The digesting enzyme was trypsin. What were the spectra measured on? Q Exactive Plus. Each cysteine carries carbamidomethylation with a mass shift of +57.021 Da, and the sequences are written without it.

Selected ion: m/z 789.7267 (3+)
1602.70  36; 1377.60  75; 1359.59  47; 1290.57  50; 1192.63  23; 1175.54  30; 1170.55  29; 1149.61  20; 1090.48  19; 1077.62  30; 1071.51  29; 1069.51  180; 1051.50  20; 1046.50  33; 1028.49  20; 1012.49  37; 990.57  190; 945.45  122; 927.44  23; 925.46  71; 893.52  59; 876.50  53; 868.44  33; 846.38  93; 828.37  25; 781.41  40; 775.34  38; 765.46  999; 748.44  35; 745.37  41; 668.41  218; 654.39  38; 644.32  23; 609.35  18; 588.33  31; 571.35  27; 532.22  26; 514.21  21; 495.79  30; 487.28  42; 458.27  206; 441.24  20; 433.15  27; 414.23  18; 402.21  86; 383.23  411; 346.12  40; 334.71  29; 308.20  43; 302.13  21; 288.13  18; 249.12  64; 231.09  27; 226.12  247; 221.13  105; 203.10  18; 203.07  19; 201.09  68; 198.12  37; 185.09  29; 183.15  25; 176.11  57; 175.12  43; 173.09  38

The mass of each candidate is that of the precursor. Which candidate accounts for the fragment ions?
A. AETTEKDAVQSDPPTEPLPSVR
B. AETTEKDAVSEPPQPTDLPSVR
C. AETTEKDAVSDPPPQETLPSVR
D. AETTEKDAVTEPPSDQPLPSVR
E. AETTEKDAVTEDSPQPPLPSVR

E: AETTEKDAVTEDSPQPPLPSVR.

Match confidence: 0.99
Assignments: y1+ = 175.12, y4+ = 458.27, y5+ = 571.35, y6+ = 668.41, y6++ = 334.71, y7+ = 765.46, y7++ = 383.23, y8+ = 893.52, y9+ = 990.57, y9++ = 495.79, y11+ = 1192.63, b2+ = 201.09, b3+ = 302.13, b5+ = 532.22, b7+ = 775.34, b8+ = 846.38, b9+ = 945.45, b10+ = 1046.50, b11+ = 1175.54, b12+ = 1290.57, b13+ = 1377.60, b15+ = 1602.70, y4-NH3+ = 441.24, y4-NH3++ = 221.13, y8-NH3+ = 876.50, y9-NH3++ = 487.28, b5-H2O+ = 514.21, b8-H2O+ = 828.37, b9-H2O+ = 927.44, b10-H2O+ = 1028.49, b13-H2O+ = 1359.59, a2+ = 173.09, internal SP = 185.09, internal PQ-CO = 198.12, internal DS = 203.07, internal TT = 203.10, internal PQ = 226.12, internal PPL = 308.20, internal TED = 346.12, internal KDAV = 414.23, internal TEDS = 433.15